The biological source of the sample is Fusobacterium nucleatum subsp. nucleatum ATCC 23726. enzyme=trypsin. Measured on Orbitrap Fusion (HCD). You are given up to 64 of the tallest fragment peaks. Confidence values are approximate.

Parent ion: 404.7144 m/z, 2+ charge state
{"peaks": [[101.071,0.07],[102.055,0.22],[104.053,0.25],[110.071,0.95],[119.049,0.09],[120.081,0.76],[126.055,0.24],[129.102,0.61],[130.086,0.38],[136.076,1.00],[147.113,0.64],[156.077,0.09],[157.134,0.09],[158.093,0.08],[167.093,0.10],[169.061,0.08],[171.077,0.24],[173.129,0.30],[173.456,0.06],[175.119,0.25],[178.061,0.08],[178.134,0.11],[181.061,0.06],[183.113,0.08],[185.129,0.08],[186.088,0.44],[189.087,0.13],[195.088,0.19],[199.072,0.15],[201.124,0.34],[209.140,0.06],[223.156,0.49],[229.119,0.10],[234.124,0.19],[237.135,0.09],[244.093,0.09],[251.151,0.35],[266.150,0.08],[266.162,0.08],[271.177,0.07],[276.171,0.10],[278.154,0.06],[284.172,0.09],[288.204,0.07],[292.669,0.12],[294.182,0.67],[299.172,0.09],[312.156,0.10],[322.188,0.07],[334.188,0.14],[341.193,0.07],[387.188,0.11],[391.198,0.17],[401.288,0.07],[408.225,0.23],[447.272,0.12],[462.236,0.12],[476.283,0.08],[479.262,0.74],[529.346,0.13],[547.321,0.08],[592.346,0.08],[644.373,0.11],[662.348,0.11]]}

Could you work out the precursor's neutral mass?
A neutral mass of 807.414 Da follows from (m/z − 1.00728) × 2.

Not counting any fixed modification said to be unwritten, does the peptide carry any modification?
No, none to report.

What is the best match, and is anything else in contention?
ESIANFK (high)

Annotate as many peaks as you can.
- y1, 147.113
- y2, 294.182
- y3, 408.225
- y4, 479.262
- y5, 592.346
- y1-H2O, 129.102
- y1-NH3, 130.086
- y2-H2O, 276.171
- y3-NH3, 391.198
- y4-NH3, 462.236
- y6-NH3, 662.348
- b2-H2O, 199.072
- b3-H2O, 312.156
- a1, 102.055
- a2, 189.087
- int(IAN), 299.172
- imm(F), 120.081

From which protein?
ATP synthase subunit alpha (atpA, Q8RGE0), residues 490 to 496.